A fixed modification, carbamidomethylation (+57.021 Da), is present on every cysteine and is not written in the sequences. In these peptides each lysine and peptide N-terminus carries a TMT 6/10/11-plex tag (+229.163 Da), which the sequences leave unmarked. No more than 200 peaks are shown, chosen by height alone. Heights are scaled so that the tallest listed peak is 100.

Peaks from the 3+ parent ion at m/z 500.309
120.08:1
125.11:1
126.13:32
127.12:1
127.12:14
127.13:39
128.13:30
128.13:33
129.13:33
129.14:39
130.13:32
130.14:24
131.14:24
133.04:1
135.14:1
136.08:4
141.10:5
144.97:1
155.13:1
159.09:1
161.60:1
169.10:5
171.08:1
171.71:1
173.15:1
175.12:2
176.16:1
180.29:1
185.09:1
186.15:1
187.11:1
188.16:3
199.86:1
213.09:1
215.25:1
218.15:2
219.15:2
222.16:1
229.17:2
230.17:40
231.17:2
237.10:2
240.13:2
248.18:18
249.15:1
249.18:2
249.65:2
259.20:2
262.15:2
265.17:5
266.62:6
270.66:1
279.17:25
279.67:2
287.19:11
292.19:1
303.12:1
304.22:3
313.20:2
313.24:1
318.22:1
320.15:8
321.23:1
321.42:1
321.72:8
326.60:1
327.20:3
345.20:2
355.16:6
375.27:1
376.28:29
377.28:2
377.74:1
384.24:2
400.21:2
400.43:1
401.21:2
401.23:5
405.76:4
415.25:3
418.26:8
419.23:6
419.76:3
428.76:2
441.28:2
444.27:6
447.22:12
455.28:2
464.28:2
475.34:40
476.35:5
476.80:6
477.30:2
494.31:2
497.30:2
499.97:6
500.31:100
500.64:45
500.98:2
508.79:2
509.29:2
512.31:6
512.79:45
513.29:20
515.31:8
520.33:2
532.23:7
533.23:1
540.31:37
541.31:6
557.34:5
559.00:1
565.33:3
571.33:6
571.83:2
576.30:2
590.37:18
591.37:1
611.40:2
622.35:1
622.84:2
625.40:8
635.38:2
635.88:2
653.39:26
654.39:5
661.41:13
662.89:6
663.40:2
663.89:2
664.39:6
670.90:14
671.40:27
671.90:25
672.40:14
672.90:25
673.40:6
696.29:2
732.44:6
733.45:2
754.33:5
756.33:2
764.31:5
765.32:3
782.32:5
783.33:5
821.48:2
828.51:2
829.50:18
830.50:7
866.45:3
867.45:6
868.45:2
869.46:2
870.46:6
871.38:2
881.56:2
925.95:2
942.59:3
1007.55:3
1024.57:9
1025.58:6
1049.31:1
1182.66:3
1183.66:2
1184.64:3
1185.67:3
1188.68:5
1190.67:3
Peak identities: 126.13 (tag reporter), 127.12 (tag reporter), 127.12 (tag reporter), 127.13 (tag reporter), 128.13 (tag reporter), 128.13 (tag reporter), 129.13 (tag reporter), 129.14 (tag reporter), 130.13 (tag reporter), 130.14 (tag reporter), 131.14 (tag reporter), 141.10 (int PA-CO), 169.10 (int PA), 230.17 (whole tag), 231.17 (whole tag isotope), 240.13 (int PAA), 259.20 (a1), 270.66 (b3-NH3 2+), 279.17 (b3 2+), 279.67 (b3 2+ isotope), 287.19 (b1), 327.20 (b4-NH3 2+), 355.16 (int PAAD), 376.28 (y1), 377.28 (y1 isotope), 384.24 (b5 2+), 401.23 (b2), 415.25 (y6 2+), 419.76 (b6 2+), 455.28 (b7 2+), 475.34 (y2), 476.35 (y2 isotope), 494.31 (prec-H2O 3+), 500.31 (prec 3+), 500.64 (prec 3+ isotope), 500.98 (prec 3+ 2nd isotope), 512.79 (b8 2+), 513.29 (b8 2+ isotope), 540.31 (b3-NH3), 541.31 (b3-NH3 isotope), 557.34 (b3), 590.37 (y3), 591.37 (y3 isotope), 653.39 (b4-NH3), 654.39 (b4-NH3 isotope), 661.41 (y4), 732.44 (y5), 733.45 (y5 isotope), 821.48 (b6-NH3), 829.50 (y6), 830.50 (y6 isotope), 942.59 (y7), 1007.55 (b8-NH3), 1024.57 (b8), 1025.58 (b8 isotope)
Shortlist:
  GNRLPAADVK, very high
Formula: C60[13C]8H117N17[15N]2O18; Calculated mass: 1497.9033 Da; Share of listed intensity explained: 67%; Cleavages seen: 9 of 9; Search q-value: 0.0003; Source protein: Vacuolar protein sorting-associated protein 33A (VPS33A, Q96AX1); Location: 68-77; Protein's organism: Homo sapiens; Residues the ladder does not order: none

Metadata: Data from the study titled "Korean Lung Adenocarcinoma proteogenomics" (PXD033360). The sample derives from Homo sapiens. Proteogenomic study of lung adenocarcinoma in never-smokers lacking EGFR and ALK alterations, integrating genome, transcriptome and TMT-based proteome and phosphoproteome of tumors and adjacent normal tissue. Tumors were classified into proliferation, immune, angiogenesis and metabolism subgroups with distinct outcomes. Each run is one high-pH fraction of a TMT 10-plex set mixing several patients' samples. Sample details: material: lung tissue; clinical group: never-smoker lung adenocarcinoma without EGFR or ALK alteration; extract: tryptic peptides, high-pH reversed-phase fraction, global proteome; fraction: 22. The protease here was trypsin. Fragment spectra were generated by HCD and measured on Q Exactive.